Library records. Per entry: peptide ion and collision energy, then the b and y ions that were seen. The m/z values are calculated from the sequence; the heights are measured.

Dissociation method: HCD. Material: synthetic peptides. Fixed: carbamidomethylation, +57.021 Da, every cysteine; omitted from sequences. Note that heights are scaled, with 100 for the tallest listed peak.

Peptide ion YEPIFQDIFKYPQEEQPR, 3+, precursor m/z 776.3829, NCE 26
293.113,35% "b2"
442.217,12% "y7^2"
523.749,4% "y8^2"
587.796,4% "y9^2"
658.315,2% "y5"
661.330,8% "y10^2"
717.872,4% "y11^2"
775.386,12% "y12^2"
839.415,15% "y13^2"
883.427,21% "y7"
912.949,44% "y14^2"
969.491,6% "y15^2"
1018.018,100% "y16^2"
1046.490,6% "y8"

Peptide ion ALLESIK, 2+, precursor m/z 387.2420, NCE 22
147.113,2% "y1"
185.128,28% "b2"
295.181,5% "y5^2"
298.213,2% "b3"
347.229,5% "y3"
351.723,6% "y6^2"
476.271,14% "y4"
589.356,100% "y5"
702.440,7% "y6"

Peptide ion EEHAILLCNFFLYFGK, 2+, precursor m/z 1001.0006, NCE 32
147.113,18% "y1"
204.134,37% "y2"
351.203,47% "y3"
396.151,71% "b3"
467.188,100% "b4"
514.266,41% "y4"
580.273,53% "b5"
614.295,10% "b10^2"
627.350,9% "y5"
693.357,29% "b6"
774.419,10% "y6"
806.441,23% "b7"
871.958,7% "y14^2"
1195.560,11% "y9"
1227.583,7% "b10"
1308.645,31% "y10"
1374.651,18% "b11"
1421.729,23% "y11"
1487.735,7% "b12"
1534.813,10% "y12"

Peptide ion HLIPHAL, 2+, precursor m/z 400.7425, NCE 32
132.102,63% "y1"
203.139,25% "y2"
231.147,3% "b4^2"
251.150,21% "b2"
299.677,72% "b5^2"
332.213,16% "y6^2"
335.195,9% "b6^2"
340.198,54% "y3"
364.234,15% "b3"
461.287,100% "b4"
550.335,7% "y5"
598.346,12% "b5"
663.419,28% "y6"
669.383,5% "b6"

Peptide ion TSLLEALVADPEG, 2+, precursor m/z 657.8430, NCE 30
189.087,3% "b2"
205.082,4% "y2"
302.135,100% "y3"
302.171,8% "b3"
415.255,4% "b4"
417.162,18% "y4"
488.199,3% "y5"
544.298,4% "b5"
587.267,8% "y6"
615.335,12% "b6"
728.419,8% "b7"
827.487,4% "b8"
898.524,3% "b9"

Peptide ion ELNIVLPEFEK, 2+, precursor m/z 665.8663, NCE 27
147.113,2% "y1"
243.134,13% "b2"
276.155,2% "y2"
357.177,39% "b3"
423.224,6% "y3"
470.261,14% "b4"
569.329,7% "b5"
649.319,68% "y5"
682.413,2% "b6"
762.403,65% "y6"
861.472,100% "y7"
974.556,18% "y8"
1088.599,23% "y9"

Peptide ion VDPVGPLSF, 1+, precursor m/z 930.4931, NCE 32
166.086,11% "y1"
215.103,9% "b2"
253.118,36% "y2"
312.155,37% "b3"
366.202,9% "y3"
463.255,99% "y4"
468.245,24% "b5"
520.277,93% "y5"
619.345,9% "y6"
678.382,24% "b7"
716.398,100% "y7"
765.414,12% "b8"

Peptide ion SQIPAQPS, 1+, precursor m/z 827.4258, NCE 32
106.050,10% "y1"
203.103,28% "y2"
216.098,100% "b2"
329.182,31% "b3"
331.161,21% "y3"
426.235,7% "b4"
497.272,7% "b5"
499.251,97% "y5"
612.335,14% "y6"
625.330,34% "b6"

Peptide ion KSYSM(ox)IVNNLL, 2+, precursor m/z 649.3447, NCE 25
132.102,6% "y1"
216.134,2% "b2"
245.186,18% "y2"
359.229,3% "y3"
363.678,2% "b6^2"
379.198,5% "b3"
413.212,10% "b7^2"
466.230,3% "b4"
470.234,12% "b8^2"
473.272,5% "y4"
527.255,98% "b9^2"
572.340,2% "y5"
583.797,86% "b10^2"
613.265,10% "b5"
726.349,27% "b6"
825.417,47% "b7"
939.460,28% "b8"
1053.503,100% "b9"
1166.587,9% "b10"

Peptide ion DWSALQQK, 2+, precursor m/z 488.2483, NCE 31
147.113,5% "y1"
275.171,15% "y2"
302.114,24% "b2"
389.146,3% "b3"
403.230,10% "y3"
516.314,19% "y4"
587.351,22% "y5"
674.383,100% "y6"

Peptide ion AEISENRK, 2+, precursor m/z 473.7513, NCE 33
147.113,15% "y1"
201.087,48% "b2"
314.171,2% "b3"
317.169,10% "y5^2"
373.711,22% "y6^2"
417.257,16% "y3"
438.233,5% "y7^2"
546.299,16% "y4"
633.331,100% "y5"
746.416,63% "y6"
875.458,4% "y7"